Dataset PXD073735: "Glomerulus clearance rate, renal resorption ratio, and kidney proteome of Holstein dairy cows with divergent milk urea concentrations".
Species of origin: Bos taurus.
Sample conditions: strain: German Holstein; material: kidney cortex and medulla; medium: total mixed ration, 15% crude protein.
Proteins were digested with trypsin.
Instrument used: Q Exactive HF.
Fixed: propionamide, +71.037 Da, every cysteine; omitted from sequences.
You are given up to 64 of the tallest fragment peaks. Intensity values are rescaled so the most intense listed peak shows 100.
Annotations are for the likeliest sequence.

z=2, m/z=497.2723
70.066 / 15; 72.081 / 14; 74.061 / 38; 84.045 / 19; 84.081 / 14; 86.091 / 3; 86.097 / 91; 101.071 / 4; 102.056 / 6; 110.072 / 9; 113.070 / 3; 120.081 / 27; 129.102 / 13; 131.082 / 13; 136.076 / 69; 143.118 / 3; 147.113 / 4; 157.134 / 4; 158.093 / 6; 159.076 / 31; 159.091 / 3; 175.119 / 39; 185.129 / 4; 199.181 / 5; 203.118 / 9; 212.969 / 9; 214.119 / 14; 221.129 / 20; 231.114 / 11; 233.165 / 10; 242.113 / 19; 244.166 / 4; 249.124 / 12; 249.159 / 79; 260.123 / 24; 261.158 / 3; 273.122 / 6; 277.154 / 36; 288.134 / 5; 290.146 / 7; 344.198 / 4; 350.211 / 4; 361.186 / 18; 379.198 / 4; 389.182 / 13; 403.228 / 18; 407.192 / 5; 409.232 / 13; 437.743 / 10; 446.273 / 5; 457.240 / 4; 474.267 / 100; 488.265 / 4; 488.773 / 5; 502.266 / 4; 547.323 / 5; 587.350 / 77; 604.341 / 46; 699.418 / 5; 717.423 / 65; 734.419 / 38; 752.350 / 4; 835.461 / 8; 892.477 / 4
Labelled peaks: {"y1": 175.12, "y2": 290.15, "y3": 403.23, "y4": 474.27, "y5": 587.35, "y6": 734.42, "y7": 835.46, "b2": 159.08, "b3": 260.12, "b4": 407.19, "y1-NH3": 158.09, "y2-NH3": 273.12, "y4-NH3": 457.24, "y7-H2O 2+": 409.23, "y8-H2O 2+": 437.74, "b3-H2O": 242.11, "b4-H2O": 389.18, "b5-H2O": 502.27, "a1": 74.06, "a2": 131.08, "a4": 379.20, "precursor-H2O 2+": 488.27, "int. IA-CO": 157.13, "int. IA": 185.13, "int. TF-CO": 221.13, "int. TF-H2O": 231.11, "int. FI-CO": 233.17, "int. TF": 249.12, "int. FI": 261.16, "immonium L/I": 86.10, "immonium F": 120.08}
Putative peptide: TGTFIALDR - almost certain
Modifications: none; Formula: C44H72N12O14; Mass error: +1.0 ppm; Explained intensity: 57%; Backbone bonds with an ion: 7 of 8; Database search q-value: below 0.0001